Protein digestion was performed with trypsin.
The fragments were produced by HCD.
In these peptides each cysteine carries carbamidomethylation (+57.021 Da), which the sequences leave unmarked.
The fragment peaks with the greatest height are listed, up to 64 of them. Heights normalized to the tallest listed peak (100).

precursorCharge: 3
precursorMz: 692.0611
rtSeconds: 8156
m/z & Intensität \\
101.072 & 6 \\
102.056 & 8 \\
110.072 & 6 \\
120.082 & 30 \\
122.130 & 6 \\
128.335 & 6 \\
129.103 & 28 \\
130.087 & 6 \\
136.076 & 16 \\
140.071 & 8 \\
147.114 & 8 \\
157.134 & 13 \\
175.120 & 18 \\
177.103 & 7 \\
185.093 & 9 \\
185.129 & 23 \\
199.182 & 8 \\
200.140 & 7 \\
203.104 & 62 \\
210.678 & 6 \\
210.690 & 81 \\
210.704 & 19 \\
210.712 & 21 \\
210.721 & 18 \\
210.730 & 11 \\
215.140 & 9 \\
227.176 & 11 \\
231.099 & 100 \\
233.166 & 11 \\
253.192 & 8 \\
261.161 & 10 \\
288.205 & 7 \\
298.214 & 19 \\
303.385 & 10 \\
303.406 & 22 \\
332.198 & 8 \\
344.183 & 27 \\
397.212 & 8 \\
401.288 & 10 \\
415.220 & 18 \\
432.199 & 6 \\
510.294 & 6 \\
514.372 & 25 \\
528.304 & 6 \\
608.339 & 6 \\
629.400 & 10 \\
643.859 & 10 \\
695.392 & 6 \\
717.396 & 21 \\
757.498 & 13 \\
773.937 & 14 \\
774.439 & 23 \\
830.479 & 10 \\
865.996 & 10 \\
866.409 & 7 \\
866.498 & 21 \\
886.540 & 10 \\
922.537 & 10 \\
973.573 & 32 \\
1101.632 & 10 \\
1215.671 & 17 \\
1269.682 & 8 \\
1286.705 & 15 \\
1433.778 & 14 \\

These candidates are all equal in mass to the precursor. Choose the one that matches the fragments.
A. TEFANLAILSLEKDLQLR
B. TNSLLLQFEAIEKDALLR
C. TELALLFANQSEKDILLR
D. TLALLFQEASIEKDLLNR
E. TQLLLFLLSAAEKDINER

Candidate C. Match counts for b and y ions: 5 for A, 3 for B, 23 for C, 2 for D and 2 for E.

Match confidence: 99%
Matched peaks:
- 101.072: Imm-Q
- 102.056: Imm-E
- 120.082: Imm-F
- 157.134: int(LA-28)
- 175.120: y1
- 185.129: int(LA)
- 199.182: int(LL-28)
- 203.104: a2
- 227.176: int(LL)
- 231.099: b2
- 233.166: int(LF-28)
- 261.161: int(LF)
- 288.205: y2
- 298.214: int(LAL)
- 332.198: int(LFA)
- 344.183: b3
- 397.212: b4-18
- 401.288: y3
- 415.220: b4
- 510.294: b5-18
- 514.372: y4
- 528.304: b5
- 608.339: y10^2+
- 629.400: y5
- 643.859: y11^2+
- 717.396: y12^2+
- 757.498: y6
- 773.937: y13^2+
- 774.439: y13^2+ isotope
- 830.479: y14^2+
- 865.996: y15^2+
- 886.540: y7
- 922.537: y16^2+
- 973.573: y8
- 1101.632: y9
- 1215.671: y10
- 1269.682: y11-17
- 1286.705: y11
- 1433.778: y12